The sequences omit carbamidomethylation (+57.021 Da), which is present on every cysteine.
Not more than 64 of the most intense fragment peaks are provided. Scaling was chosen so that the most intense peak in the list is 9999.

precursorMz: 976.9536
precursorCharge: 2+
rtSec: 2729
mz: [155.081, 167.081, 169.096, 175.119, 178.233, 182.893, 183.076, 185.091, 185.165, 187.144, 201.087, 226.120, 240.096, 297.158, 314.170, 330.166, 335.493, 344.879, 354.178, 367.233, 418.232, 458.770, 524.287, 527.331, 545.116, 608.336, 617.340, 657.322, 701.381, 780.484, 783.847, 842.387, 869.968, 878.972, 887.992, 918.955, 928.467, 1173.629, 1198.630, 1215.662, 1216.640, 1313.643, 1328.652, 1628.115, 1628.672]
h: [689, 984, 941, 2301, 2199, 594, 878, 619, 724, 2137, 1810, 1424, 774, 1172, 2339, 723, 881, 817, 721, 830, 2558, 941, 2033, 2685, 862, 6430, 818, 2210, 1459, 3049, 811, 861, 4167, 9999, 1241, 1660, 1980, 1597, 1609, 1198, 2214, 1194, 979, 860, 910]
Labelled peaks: 175.119 y1, 527.331 y5, 780.484 y7, 201.087 b2, 314.170 b3, 1313.643 y12-H3PO4, 657.322 y12-H3PO4++, 183.076 b2-H2O
Interpretation: EALVEPAS[Phospho]ES[Phospho]PRPALAR, probability 0.90
Modifications: phosphorylation on S8 and phosphorylation on S10
Theoretical neutral mass: 1951.8806 Da
Precursor mass error: +6.2 ppm
Intensity explained: 21%
Protein: Na(+)/H(+) exchange regulatory cofactor NHE-RF1 (Nherf1, P70441)
Position in protein: 266-282
Protein's organism: Mus musculus
Order not fixed by the main ion series: E1-A2, V4-S10, P11-R12, P13-A16

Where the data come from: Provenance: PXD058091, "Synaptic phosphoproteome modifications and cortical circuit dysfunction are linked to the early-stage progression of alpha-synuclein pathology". The sample derives from Mus musculus. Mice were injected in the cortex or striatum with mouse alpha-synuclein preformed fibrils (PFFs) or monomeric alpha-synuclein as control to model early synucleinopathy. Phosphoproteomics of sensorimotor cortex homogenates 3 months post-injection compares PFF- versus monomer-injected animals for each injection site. Conditions of this sample: strain: C57; material: sensorimotor cortex homogenate; treatment: monomeric alpha-synuclein (control); time: 3 months post-injection; extract: phosphopeptide enrichment (PolyMAC). enzyme=trypsin. Acquisition: HCD on Orbitrap Fusion Lumos.